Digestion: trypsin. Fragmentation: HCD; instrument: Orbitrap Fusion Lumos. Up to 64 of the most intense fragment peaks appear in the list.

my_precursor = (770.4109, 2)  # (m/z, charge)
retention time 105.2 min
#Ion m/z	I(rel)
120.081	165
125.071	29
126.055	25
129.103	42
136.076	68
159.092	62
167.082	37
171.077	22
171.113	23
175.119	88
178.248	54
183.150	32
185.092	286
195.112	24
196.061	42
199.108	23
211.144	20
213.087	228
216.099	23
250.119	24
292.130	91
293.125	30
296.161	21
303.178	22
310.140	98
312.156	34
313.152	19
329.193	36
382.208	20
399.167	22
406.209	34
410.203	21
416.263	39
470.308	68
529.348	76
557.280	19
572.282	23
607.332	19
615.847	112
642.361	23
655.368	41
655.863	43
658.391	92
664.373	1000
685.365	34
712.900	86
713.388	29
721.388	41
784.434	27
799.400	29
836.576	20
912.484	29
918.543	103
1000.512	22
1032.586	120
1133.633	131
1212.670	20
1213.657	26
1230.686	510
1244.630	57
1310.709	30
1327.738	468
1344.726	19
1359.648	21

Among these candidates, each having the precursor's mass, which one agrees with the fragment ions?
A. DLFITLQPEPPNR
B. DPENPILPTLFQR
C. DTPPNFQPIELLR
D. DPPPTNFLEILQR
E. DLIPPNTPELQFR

Answer: D

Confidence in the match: 0.99
What each peak is: 175.119 y1, 303.178 y2, 416.263 y3, 529.348 y4, 658.391 y5, 918.543 y7, 1032.586 y8, 1133.633 y9, 1230.686 y10, 615.847 y10++, 1327.738 y11, 664.373 y11++, 712.900 y12++, 213.087 b2, 310.140 b3, 1212.670 y10-H2O, 1213.657 y10-NH3, 607.332 y10-NH3++, 1310.709 y11-NH3, 655.368 y11-H2O++, 655.863 y11-NH3++, 292.130 b3-H2O, 185.092 a2, 171.113 int(PT-CO), 195.112 int(PP), 199.108 int(PT), 216.099 int(TN), 296.161 int(PPT), 313.152 int(PTN), 410.203 int(PPTN), 120.081 imm. F